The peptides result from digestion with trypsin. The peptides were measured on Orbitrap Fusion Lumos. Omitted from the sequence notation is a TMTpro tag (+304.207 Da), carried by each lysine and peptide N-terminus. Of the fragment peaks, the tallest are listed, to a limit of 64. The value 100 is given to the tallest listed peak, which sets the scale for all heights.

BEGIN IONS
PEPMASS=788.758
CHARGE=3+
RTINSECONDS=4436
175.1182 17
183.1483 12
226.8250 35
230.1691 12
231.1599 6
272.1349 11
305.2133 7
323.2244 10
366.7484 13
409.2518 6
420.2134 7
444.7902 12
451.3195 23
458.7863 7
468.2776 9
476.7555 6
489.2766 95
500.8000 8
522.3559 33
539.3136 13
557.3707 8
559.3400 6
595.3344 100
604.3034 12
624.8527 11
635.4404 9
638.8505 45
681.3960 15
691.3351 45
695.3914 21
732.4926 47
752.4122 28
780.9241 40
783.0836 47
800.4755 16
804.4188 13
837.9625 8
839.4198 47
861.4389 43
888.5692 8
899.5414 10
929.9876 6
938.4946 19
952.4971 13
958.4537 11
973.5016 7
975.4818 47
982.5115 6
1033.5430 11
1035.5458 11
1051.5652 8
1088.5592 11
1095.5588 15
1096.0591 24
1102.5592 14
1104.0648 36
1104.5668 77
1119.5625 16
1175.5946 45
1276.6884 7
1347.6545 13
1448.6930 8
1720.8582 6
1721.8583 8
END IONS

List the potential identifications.
RIWGVTGDSLNGLSDSLNR
Confidence: confident, 99%

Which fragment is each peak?
b8++ 595.33
y4 489.28
precursor-NH3+++ 783.08
y9 975.48
y11 1175.59
y6 691.34
b9++ 638.85
y8 861.44
b12++ 780.92
b11++ 752.41
b10++ 695.39
b15++ 938.49
y1 175.12
b4-NH3 800.48
y7 804.42
y13 1347.65
y5 604.30
y10 1088.56
y2-NH3 272.13
y9-NH3 958.45
b5-NH3 899.54
y14 1448.69
b6-NH3++ 500.80
b2-NH3 557.37
cleaved tag 305.21
b9 1276.69
b5++ 458.79
b16-NH3++ 973.50
b4++ 409.25
b15-NH3++ 929.99
b1++ 231.16

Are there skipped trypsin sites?
Missed after R1; count 1.

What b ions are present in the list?
b1, b4, b5, b8, b9, b10, b11, b12 and b15.

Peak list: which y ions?
y1, y4, y5, y6, y7, y8, y9, y10, y11, y13 and y14.